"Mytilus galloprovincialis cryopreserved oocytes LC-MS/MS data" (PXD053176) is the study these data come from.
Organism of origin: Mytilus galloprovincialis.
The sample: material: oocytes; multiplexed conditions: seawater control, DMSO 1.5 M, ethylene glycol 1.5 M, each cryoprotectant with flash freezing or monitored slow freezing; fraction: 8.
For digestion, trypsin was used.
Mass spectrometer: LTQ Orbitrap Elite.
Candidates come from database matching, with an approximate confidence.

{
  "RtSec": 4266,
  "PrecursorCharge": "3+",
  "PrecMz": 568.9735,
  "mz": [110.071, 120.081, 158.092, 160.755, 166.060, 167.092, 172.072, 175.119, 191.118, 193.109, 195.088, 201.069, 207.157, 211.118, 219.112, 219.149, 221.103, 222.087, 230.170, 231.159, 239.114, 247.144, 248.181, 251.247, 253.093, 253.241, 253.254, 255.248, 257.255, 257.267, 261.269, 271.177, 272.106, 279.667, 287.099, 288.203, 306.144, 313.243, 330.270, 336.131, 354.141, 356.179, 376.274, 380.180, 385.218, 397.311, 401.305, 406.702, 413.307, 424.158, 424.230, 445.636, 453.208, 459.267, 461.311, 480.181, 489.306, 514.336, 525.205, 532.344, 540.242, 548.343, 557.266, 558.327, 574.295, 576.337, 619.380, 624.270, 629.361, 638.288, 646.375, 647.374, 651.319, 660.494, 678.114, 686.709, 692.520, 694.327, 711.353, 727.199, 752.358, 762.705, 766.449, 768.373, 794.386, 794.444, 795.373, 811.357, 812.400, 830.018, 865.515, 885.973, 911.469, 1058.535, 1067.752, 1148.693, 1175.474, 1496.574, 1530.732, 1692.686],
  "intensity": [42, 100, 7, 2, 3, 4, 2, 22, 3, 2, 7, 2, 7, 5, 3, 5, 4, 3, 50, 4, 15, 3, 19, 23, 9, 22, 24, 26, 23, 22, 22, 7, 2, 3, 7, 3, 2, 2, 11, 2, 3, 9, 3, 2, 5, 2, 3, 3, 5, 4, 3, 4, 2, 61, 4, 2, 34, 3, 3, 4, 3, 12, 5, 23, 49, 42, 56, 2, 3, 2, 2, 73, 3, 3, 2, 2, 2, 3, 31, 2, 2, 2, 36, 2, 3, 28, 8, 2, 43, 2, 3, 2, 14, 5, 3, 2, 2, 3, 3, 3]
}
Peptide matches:
* K[TMT6plex]MSAFVTHDGNLR: 98%
Modifications: a TMT 6/10/11-plex tag on K1; Formula: C71[13C]4H122N21[15N]O21S; Backbone bonds with an ion: 10 of 12; Stretches of unproven order: K1-M2, G10-N11
Fragment ions:
110.071 immonium H
120.081 immonium F
158.092 y1-NH3
172.072 GN internal
175.119 y1
191.118 AF-CO internal
211.118 TH-CO internal
219.112 AF internal
219.149 FV-CO internal
221.103 TH-H2O internal
230.170 cleaved tag
239.114 TH internal
247.144 FV internal
253.093 HD internal
271.177 y2-NH3
279.667 b3-H2O++
287.099 DGN internal
288.203 y2
306.144 SAF internal
330.270 a1
336.131 THD-H2O internal
354.141 THD internal
356.179 y6++
385.218 y3-NH3
406.702 y7++
424.158 HDGN internal
453.208 VTHD internal
459.267 y4
461.311 a2
489.306 b2
548.343 a3
557.266 y5-NH3
558.327 b3-H2O
574.295 y5
576.337 b3
619.380 a4
629.361 b4-H2O
647.374 b4
694.327 y6-NH3
711.353 y6
766.449 a5
794.386 y7-H2O
794.444 b5
795.373 y7-NH3
812.400 y7
911.469 y8
1058.535 y9